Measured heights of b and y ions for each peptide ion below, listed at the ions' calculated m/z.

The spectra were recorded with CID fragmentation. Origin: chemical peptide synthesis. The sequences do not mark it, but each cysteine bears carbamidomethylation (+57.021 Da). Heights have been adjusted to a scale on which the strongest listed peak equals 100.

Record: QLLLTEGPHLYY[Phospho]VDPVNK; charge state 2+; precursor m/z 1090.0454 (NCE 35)
457.277 100 y4
569.366 1 b5
572.304 16 y5
664.308 4 y10(2+)
671.372 5 y6
698.408 2 b6
741.345 9 y12(2+)
755.430 1 b7
804.397 1 b13(2+)
805.866 3 y13(2+)
852.483 1 b8
856.390 32 y14(2+)
910.437 2 b15(2+)
912.932 26 y15(2+)
914.402 13 y7
959.971 5 b16(2+)
969.474 7 y16(2+)
989.541 3 b9
1016.993 5 b17(2+)
1026.016 14 y17(2+)
1077.465 8 y8
1102.625 1 b10
1190.549 7 y9
1265.689 3 b11
1327.608 2 y10
1424.661 7 y11
1481.682 28 y12
1607.787 2 b13
1610.725 3 y13
1711.773 4 y14
1722.814 5 b14
1824.857 1 y15

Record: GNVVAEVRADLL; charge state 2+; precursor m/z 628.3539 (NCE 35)
245.186 5 y2
271.140 9 b3
360.213 1 y3
370.208 10 b4
413.233 5 b8(2+)
431.250 5 y4
441.246 6 b5
493.287 3 y9(2+)
506.265 8 b10(2+)
542.822 4 y10(2+)
562.807 100 b11(2+)
570.288 42 b6
587.351 19 y5
599.843 21 y11(2+)
669.357 7 b7
686.420 12 y6
815.462 16 y7
825.458 13 b8
886.499 34 y8
896.495 6 b9
985.568 20 y9
1011.522 21 b10
1084.636 1 y10
1124.606 4 b11

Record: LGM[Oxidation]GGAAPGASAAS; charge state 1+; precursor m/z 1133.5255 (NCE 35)
560.267 100 y7
574.265 5 b7
631.305 17 y8
702.342 1 y9
728.340 3 b9
799.377 19 b10
816.385 5 y11
886.409 13 b11
957.446 26 b12
963.420 4 y12
1020.441 2 y13
1028.483 54 b13

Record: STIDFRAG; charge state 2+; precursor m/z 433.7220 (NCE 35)
147.076 3 y2
189.087 36 b2
302.171 6 b3
303.178 8 y3
339.682 45 y6(2+)
360.687 5 b6(2+)
390.206 6 y7(2+)
396.206 11 b7(2+)
417.198 19 b4
450.246 27 y4
564.266 5 b5
565.273 86 y5
678.357 100 y6
720.367 9 b6

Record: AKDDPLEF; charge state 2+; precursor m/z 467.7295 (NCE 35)
166.086 53 y1
200.139 5 b2
295.129 14 y2
315.166 2 b3
320.669 4 b6(2+)
385.190 43 b7(2+)
408.213 3 y3
430.193 21 b4
432.211 7 y7(2+)
505.266 13 y4
527.246 5 b5
620.293 2 y5
640.330 34 b6
735.320 9 y6
769.373 100 b7

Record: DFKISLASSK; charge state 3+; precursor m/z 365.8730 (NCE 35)
147.113 3 y1
161.092 2 y3(2+)
196.611 22 y4(2+)
234.145 7 y2
252.644 2 b4(2+)
253.153 15 y5(2+)
263.103 15 b2
296.160 17 b5(2+)
321.177 65 y3
352.703 32 b6(2+)
388.221 24 b7(2+)
391.198 5 b3
392.214 100 y4
417.258 78 y8(2+)
431.737 4 b8(2+)
475.253 4 b9(2+)
490.792 5 y9(2+)
504.282 8 b4
505.298 13 y5
591.314 22 b5
592.330 12 y6
704.398 20 b6
705.414 7 y7

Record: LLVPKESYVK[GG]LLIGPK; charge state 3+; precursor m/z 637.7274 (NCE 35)
227.175 19 b2
244.166 1 y2
301.187 8 y3
326.244 6 b3
414.271 6 y4
441.792 6 y7(2+)
491.326 6 y8(2+)
527.355 5 y5
572.858 2 y9(2+)
616.374 2 y10(2+)
680.895 1 y11(2+)
692.914 3 b11(2+)
744.943 3 y12(2+)
749.456 2 b12(2+)
793.469 100 y13(2+)
805.998 5 b13(2+)
834.508 2 b14(2+)
843.003 49 y14(2+)
882.577 6 y7
899.545 8 y15(2+)
930.529 4 b8
981.646 1 y8
1029.598 3 b9

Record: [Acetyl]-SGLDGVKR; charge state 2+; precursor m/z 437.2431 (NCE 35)
175.119 18 y1
187.071 2 b2
230.156 9 y4(2+)
287.669 14 y5(2+)
300.155 14 b3
303.214 15 y2
344.211 18 y6(2+)
372.722 87 y7(2+)
402.282 6 y3
415.182 9 b4
459.304 76 y4
472.204 11 b5
571.272 5 b6
574.331 100 y5
687.415 4 y6
699.367 1 b7
744.436 9 y7

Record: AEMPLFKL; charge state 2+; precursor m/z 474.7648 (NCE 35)
201.087 48 b2
260.197 15 y2
260.678 3 y4(2+)
309.205 3 y5(2+)
332.127 23 b3
374.725 35 y6(2+)
407.265 7 y3
409.217 11 b7(2+)
429.180 5 b4
439.246 4 y7(2+)
520.349 2 y4
542.264 6 b5
617.402 100 y5
689.333 31 b6
748.443 71 y6
817.428 16 b7

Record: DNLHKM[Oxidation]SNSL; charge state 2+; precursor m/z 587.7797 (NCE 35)
219.134 6 y2
230.077 50 b2
333.177 12 y3
343.161 31 b3
416.703 44 y7(2+)
420.209 12 y4
473.245 31 y8(2+)
478.716 56 b8(2+)
480.220 56 b4
522.232 100 b9(2+)
530.266 69 y9(2+)
567.244 12 y5
608.315 19 b5
695.339 100 y6
755.350 25 b6
832.398 88 y7
842.383 19 b7
956.425 12 b8

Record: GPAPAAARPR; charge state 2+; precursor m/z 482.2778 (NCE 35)
155.081 8 b2
175.119 6 y1
226.119 7 b3
272.172 12 y2
285.677 3 y5(2+)
321.196 2 y6(2+)
323.171 3 b4
346.696 3 b8(2+)
369.722 100 y7(2+)
394.208 4 b5
395.222 3 b9(2+)
405.241 15 y8(2+)
428.273 9 y3
453.767 11 y9(2+)
465.246 65 b6
499.310 8 y4
536.283 4 b7
570.347 11 y5
641.384 10 y6
692.384 9 b8
738.437 17 y7
789.437 2 b9
809.474 5 y8

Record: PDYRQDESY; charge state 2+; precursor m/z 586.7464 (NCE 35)
182.081 10 y1
213.087 8 b2
269.113 24 y2
330.659 3 b5(2+)
376.150 2 b3
388.172 34 b6(2+)
398.156 3 y3
399.175 3 y6(2+)
452.693 36 b7(2+)
480.707 5 y7(2+)
496.209 100 b8(2+)
513.183 33 y4
532.251 15 b4
538.220 13 y8(2+)
641.241 3 y5
660.310 14 b5
775.337 32 b6
797.342 8 y6
904.380 53 b7
960.406 22 y7
991.412 23 b8
1075.433 12 y8

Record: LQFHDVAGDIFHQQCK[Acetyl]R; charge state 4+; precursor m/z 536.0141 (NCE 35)
242.150 6 b2
321.156 4 b5(2+)
370.690 4 b6(2+)
386.866 2 y8(3+)
406.208 3 b7(2+)
444.216 2 y10(3+)
449.719 3 y6(2+)
460.895 1 b12(3+)
467.895 4 y11(3+)
492.233 3 b9(2+)
500.917 2 y12(3+)
503.581 2 b13(3+)
505.255 1 y3
523.253 8 y7(2+)
526.277 1 b4
548.775 1 b10(2+)
579.795 11 y8(2+)
584.946 4 y14(3+)
622.309 3 b11(2+)
633.969 100 y15(3+)
637.309 5 y9(2+)
641.304 3 b5
665.820 23 y10(2+)
676.655 14 y16(3+)
690.838 1 b12(2+)
701.338 19 y11(2+)
740.373 3 b6
750.872 6 y12(2+)
761.372 2 y5
808.386 7 y13(2+)
811.410 2 b7
983.458 1 b9